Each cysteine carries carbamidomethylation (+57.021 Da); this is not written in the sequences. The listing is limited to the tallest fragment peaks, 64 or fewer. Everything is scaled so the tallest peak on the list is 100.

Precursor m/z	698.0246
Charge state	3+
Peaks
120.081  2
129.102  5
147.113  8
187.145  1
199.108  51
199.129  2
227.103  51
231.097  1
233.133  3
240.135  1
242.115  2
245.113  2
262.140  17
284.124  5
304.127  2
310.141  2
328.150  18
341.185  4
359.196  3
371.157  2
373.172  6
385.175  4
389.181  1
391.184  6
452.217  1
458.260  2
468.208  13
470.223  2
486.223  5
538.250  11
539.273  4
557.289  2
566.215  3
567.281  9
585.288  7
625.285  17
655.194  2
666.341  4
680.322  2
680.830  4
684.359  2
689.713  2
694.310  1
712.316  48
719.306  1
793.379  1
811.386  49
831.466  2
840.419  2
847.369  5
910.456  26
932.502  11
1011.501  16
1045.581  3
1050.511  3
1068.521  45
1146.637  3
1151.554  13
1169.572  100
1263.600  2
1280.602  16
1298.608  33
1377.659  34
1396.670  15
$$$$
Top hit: M(ox)IQASNGEVTITNDGATILK
Confidence: 90%
PTMs: oxidation on M1 | Theoretical neutral mass: 2091.0518 Da | Precursor mass error: +0.1 ppm | Order not shown by the fragments: M1-Q3, A4-E8, N13-T17
Ion assignments: 129.102 [y_1-H2O], 147.113 [y_1], 187.145 [y_3 2+], 233.133 [a_2], 389.181 [b_3], 831.466 [y_8], 847.369 [b_8], 932.502 [y_9], 1045.581 [y_10], 1146.637 [y_11]

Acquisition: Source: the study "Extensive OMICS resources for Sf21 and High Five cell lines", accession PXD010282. The study covers Spodoptera frugiperda and Trichoplusia ni. Experimental condition: strain: High Five; material: cells; extract: tryptic peptides, high pH reversed-phase prefractionated; method: MaxQuant Andromeda peak list, HCD FTMS. enzyme=trypsin. Fragment peaks have been charge-reduced to 1+ wherever their charge could be determined.